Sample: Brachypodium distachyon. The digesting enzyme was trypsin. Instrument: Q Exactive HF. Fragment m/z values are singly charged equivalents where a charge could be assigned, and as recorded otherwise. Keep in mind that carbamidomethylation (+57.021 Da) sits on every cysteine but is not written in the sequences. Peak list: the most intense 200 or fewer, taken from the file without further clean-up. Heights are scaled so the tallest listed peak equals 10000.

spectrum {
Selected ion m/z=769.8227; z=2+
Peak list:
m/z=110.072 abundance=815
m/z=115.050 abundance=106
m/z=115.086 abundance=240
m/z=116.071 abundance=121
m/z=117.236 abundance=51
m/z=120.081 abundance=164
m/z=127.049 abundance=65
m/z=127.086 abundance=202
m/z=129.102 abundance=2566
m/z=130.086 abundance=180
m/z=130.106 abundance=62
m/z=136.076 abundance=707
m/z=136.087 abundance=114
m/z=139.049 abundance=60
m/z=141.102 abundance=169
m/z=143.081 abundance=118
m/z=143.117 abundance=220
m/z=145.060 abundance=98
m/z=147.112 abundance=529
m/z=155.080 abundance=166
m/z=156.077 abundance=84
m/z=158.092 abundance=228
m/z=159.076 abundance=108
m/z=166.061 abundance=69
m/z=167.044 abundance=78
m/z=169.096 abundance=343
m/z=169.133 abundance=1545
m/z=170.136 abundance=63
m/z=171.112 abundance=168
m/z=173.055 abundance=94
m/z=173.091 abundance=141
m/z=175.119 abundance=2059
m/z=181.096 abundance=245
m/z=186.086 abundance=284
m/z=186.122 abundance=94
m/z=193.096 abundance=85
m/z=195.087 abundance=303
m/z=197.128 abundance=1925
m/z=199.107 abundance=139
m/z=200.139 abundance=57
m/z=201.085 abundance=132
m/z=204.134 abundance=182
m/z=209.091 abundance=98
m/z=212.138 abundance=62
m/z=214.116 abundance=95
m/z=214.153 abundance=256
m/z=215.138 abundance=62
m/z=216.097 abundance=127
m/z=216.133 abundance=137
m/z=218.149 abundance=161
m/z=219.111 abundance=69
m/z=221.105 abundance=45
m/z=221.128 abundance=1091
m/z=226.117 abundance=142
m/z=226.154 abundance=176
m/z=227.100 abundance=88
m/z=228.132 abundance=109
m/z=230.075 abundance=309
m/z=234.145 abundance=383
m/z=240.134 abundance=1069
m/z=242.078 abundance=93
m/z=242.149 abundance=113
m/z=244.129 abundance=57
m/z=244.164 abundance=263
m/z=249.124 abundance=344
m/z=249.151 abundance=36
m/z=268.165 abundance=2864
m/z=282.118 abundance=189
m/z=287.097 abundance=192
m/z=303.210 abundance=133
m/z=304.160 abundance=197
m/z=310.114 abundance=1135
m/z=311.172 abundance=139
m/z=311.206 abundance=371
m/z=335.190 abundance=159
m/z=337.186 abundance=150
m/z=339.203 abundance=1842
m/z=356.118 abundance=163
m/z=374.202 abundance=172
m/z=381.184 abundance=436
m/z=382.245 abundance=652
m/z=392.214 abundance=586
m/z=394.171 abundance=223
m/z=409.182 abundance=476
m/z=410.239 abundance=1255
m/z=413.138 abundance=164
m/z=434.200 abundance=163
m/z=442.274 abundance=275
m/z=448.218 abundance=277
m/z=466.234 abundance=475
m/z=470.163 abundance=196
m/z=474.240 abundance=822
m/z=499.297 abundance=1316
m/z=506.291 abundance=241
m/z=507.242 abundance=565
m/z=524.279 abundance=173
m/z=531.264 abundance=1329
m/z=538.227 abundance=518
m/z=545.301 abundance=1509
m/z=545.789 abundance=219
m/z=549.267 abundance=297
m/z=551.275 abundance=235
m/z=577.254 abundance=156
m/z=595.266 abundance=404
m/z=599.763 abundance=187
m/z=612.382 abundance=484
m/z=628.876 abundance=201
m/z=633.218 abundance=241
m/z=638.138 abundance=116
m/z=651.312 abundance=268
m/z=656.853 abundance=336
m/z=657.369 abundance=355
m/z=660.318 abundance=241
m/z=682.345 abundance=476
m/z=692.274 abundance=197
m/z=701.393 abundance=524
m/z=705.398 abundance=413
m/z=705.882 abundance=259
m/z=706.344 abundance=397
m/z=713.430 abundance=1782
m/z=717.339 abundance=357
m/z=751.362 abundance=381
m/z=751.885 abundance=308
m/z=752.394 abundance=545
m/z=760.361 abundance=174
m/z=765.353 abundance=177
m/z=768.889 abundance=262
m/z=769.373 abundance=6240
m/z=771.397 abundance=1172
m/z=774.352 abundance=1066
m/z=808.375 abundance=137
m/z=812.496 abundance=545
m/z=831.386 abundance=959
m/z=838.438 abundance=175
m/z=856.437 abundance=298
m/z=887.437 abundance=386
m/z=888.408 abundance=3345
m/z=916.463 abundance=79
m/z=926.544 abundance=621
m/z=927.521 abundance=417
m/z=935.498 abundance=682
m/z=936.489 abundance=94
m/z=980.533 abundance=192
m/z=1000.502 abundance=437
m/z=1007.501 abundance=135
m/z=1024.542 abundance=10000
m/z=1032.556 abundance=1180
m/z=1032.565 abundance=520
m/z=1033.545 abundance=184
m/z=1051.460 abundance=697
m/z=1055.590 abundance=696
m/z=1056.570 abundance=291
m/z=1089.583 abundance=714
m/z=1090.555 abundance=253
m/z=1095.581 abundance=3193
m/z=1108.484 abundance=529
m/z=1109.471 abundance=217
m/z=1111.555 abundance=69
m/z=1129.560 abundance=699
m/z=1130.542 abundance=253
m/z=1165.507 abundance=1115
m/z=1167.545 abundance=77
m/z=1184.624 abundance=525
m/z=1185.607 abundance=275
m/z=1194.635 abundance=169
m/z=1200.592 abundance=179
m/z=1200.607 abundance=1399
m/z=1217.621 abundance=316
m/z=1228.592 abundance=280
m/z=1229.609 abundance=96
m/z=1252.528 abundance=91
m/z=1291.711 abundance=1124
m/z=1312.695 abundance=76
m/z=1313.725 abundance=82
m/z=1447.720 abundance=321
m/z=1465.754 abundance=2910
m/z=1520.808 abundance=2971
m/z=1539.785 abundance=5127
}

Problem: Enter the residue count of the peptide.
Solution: Its length is 19 residues.

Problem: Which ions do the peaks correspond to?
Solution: y1 +R at 175.119, y6 at 474.240, y7 +G at 531.264, y8 +W at 717.339, y9 +G at 774.352, y10 +G at 831.386, y11 +G at 888.408, y12 +Y at 1051.460, y13 +G at 1108.484, y14 +G at 1165.507, y15 +S at 1252.528, b2 +GG at 115.050, b3 +D at 230.075, b4 +G at 287.097, y1-NH3 at 158.092, b5-H2O at 356.118, b6-H2O at 413.138, b7-H2O at 470.163, b8-H2O at 633.218, Imm-Y at 136.076

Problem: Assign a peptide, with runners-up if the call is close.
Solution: GGDGSGGYGGGWGGGGGAR, very high, 99%

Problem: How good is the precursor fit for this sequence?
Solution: Using the theoretical m/z of 769.8220, one obtains an error of +0.9 ppm.

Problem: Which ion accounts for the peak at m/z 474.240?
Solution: m/z 474.240 represents y6, namely the last 6 residues (GGGGAR), charge 1+.